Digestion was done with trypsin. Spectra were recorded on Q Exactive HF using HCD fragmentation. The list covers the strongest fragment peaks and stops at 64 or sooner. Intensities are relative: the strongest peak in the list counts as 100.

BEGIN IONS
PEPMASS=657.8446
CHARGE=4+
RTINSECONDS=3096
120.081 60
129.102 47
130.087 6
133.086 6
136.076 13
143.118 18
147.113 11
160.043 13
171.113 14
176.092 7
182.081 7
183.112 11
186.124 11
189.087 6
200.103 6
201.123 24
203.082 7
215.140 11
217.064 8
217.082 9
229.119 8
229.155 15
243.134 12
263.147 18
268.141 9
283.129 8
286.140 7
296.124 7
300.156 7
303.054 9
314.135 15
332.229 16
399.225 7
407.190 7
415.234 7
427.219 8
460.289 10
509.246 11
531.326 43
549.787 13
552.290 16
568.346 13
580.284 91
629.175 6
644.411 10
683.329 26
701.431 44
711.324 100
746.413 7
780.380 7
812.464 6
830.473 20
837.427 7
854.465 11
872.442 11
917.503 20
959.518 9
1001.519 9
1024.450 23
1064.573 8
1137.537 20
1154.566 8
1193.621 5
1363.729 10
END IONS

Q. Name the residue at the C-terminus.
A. K = lysine.

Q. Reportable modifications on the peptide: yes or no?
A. The answer is yes: cyclisation to pyroglutamate on the N-terminus.

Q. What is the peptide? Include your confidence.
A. [Gln->pyro-Glu]-QRPSGAMPSEIKGLEFSEGLAQGKK - firm

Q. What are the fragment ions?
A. 711.324 is b7; 580.284 is b6; 120.081 is immonium F; 129.102 is y1-H2O; 701.431 is y7; 531.326 is y5; 683.329 is a7; 1024.450 is b10; 1137.537 is b11; 830.473 is y8; 917.503 is y9; 143.118 is int. GL-CO; 332.229 is y3; 552.290 is a6; 314.135 is int. PSE; 171.113 is int. GL; 243.134 is int. EI; 509.246 is b5; 215.140 is int. EI-CO; 186.124 is int. KG; 147.113 is y1; 1363.729 is y13; 460.289 is y4; 644.411 is y6; 217.082 is int. SE; 268.141 is b2; 959.518 is y18++; 427.219 is int. PSEI; 1064.573 is y10; 746.413 is y14++; 300.156 is int. GLE; 296.124 is int. PSE-H2O; 130.087 is y1-NH3; 812.464 is y8-H2O; 189.087 is int. SE-CO; 200.103 is int. AQ; 1193.621 is y11

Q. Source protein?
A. Noggin (NOG, Q13253), residues 110 to 134.